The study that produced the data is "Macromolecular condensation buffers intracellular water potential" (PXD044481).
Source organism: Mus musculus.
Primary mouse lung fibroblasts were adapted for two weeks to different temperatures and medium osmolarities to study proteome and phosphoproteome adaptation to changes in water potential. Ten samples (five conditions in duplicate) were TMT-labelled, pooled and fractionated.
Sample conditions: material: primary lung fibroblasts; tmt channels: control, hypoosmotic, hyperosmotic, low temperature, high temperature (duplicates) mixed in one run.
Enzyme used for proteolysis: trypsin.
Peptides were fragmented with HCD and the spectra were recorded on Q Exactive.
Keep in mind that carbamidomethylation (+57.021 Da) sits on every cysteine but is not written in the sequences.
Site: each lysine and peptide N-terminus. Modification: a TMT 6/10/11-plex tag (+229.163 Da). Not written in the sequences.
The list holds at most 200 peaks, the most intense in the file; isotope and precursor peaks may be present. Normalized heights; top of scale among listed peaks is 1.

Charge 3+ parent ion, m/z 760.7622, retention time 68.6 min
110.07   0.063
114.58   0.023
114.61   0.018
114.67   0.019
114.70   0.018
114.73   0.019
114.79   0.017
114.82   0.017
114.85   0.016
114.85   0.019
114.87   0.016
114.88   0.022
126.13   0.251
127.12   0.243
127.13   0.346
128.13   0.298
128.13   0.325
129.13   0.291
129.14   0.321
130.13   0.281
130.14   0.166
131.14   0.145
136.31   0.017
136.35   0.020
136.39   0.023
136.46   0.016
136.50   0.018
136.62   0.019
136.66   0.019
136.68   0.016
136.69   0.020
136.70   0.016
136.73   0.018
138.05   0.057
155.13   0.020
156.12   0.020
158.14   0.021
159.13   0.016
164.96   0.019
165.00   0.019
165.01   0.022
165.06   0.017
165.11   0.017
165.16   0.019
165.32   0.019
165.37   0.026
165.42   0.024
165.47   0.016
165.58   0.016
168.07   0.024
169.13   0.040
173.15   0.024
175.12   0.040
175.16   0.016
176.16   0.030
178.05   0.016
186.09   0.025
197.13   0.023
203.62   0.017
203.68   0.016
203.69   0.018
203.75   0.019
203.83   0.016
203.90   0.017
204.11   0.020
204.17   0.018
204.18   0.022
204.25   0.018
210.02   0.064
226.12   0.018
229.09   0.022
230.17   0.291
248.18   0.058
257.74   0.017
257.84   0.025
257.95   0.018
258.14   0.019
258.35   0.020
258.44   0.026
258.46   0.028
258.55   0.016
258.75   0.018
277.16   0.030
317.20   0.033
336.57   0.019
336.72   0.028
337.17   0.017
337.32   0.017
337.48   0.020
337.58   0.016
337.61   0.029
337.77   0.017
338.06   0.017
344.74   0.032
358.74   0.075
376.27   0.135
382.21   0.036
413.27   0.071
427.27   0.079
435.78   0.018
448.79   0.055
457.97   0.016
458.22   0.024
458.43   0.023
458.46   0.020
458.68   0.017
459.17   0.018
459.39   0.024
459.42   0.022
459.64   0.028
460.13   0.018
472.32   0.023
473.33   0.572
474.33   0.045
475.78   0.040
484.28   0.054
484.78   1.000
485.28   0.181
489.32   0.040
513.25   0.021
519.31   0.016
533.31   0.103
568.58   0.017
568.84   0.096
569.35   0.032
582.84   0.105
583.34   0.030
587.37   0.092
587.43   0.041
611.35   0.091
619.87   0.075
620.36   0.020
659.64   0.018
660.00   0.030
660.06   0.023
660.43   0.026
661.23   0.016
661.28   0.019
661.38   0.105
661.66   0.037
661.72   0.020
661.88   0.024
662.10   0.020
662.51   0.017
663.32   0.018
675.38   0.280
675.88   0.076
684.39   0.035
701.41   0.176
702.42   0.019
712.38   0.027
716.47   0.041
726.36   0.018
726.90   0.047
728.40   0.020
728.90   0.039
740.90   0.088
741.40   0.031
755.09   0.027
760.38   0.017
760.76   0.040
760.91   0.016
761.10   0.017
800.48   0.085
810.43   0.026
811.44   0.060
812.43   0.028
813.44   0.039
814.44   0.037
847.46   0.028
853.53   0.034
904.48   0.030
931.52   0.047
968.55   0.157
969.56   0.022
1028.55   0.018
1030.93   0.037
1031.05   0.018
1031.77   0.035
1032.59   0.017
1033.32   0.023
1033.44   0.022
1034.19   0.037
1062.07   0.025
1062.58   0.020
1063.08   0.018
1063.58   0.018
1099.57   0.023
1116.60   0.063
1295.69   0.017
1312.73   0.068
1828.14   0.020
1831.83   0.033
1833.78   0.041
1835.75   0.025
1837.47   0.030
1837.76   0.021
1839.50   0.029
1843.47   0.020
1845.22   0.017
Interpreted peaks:
- y1, 376.27
- y2, 473.33
- y3, 587.37
- y4, 701.41
- y5, 800.48
- y6, 931.52
- y8, 1116.60
- y10, 1312.73
- b1, 587.43
- b2, 716.47
- b2 2+, 358.74
- b3, 853.53
- b3 2+, 427.27
- b4, 968.55
- b4 2+, 484.78
- b5 2+, 533.31
- b6 2+, 582.84
- b7 2+, 611.35
- b8 2+, 675.38
- b9 2+, 740.90
- b11 2+, 847.46
- b12 2+, 904.48
- y4-NH3, 684.39
- y8-NH3, 1099.57
- y10-NH3, 1295.69
- b4-H2O 2+, 475.78
- prec-NH3 3+, 755.09
- prec 3+, 760.76
- internal PV-CO, 169.13
- internal GQ, 186.09
- internal PV, 197.13
- internal NN, 229.09
- internal PVGQ, 382.21
- internal PVGQM, 513.25
- Imm-H, 110.07
- whole tag, 230.17
- reporter, 126.13
- reporter, 127.12
- reporter, 127.13
- reporter, 128.13
- reporter, 128.13
- reporter, 129.13
- reporter, 129.14
- reporter, 130.13
- reporter, 130.14
- reporter, 131.14
- y2 iso1, 474.33
- b4 2+ iso1, 485.28
- b6 2+ iso1, 583.34
- b8 2+ iso1, 675.88
- y4 iso1, 702.42
- b9 2+ iso1, 741.40
- prec 3+ iso1, 761.10
- b4 iso1, 969.56
Possible peptides:
1) KEHDPVGQMVNNPK, probability 99%
Elemental formula: C91[13C]12H169N24[15N]3O28S; Monoisotopic mass: 2279.2665 Da; Explained intensity: 66%; Bonds covered: 13 of 13; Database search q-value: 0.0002; Protein match: Exportin-2 (Cse1l, Q9ERK4); Location: 912-925; Taxon: Mus musculus; Observed mass: 2279.265 Da; Residues whose order the peaks leave open: none